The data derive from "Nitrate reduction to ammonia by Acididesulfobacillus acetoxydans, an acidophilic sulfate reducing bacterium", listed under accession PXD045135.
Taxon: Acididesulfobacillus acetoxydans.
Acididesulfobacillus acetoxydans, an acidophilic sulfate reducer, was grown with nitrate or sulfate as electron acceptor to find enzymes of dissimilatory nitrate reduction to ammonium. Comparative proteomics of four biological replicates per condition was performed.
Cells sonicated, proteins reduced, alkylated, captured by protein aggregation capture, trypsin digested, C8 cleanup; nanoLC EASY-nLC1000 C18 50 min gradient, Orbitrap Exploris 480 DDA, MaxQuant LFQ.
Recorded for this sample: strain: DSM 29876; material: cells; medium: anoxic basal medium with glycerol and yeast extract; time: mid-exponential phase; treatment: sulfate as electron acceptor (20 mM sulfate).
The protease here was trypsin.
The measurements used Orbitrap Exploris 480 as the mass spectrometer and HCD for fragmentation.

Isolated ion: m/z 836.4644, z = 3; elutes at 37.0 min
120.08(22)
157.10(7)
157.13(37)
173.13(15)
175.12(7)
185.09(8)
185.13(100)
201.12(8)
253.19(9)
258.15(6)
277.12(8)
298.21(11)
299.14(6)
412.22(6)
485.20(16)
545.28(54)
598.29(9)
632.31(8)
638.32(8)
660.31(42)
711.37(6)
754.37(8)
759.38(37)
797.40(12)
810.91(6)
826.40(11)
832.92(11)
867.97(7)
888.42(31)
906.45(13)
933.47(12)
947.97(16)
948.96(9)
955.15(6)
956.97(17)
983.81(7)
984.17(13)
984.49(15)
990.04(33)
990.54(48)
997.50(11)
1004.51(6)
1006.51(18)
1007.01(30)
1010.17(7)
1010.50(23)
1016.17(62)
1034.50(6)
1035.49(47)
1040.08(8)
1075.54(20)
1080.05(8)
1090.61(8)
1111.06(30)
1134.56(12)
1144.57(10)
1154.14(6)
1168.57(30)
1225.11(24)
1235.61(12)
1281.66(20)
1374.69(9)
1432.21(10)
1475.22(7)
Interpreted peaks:
mz,ion
120.08,F immonium
173.13,a2
201.12,b2
258.15,b3
412.22,b5-H2O
867.97,y15++
990.04,y17++
990.54,y17++ iso1
1154.14,y21++
1281.66,y11
Sequences that fit: {"SLGATVPFPSRLGYPEEYALLVK": "60%"}
Measured neutral mass: 2506.371 Da
Another precursor seems to contribute: IAIPSNGELLDAHFGRAQAFTVFEVDGNQAR [z=4] - y1 175.12, b2 185.13, b3 298.21, y5 545.28, y6 660.31, y7 759.38, y8 888.42, y9 1035.49, y10 1134.56, y11 1235.61